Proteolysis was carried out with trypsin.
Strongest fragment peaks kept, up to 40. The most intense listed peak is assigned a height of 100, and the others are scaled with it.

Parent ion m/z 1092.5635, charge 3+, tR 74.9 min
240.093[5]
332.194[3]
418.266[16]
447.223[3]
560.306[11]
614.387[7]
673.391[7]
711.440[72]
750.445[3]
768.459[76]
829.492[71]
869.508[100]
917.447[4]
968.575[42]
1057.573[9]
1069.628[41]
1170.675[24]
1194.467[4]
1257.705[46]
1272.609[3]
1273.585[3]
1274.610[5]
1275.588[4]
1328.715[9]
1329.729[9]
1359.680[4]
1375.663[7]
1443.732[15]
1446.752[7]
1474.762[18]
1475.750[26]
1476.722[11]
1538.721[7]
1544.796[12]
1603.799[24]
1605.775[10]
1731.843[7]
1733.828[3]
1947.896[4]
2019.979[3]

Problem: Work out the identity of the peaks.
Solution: 418.266 = y4+ | 614.387 = y6+ | 711.440 = y7+ | 768.459 = y8+ | 869.508 = y9+ | 968.575 = y10+ | 1069.628 = y11+ | 1170.675 = y12+ | 1257.705 = y13+ | 1544.796 = y16+ | 332.194 = b3+ | 560.306 = b5+ | 673.391 = b6+ | 829.492 = b7+ | 1057.573 = b9+ | 1474.762 = b13+ | 1603.799 = b14+ | 1731.843 = b15+ | 750.445 = y8-H2O+ | 1274.610 = b24-NH3++ | 1446.752 = a13+

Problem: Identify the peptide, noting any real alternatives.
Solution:
- FAIEVLRPMGC[Carbamidomethyl]TVEQTDASTTVTGPPVGTLK (very strong)

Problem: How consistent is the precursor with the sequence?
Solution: Theoretical m/z = 1092.5599, thus error = +3.3 ppm.

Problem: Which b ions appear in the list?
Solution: b3, b5, b6, b7, b9, b13, b14 and b15.

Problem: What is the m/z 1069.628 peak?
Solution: What appears at m/z 1069.628 is y11+, namely the last 11 residues (TVTGPPVGTLK), charge 1+.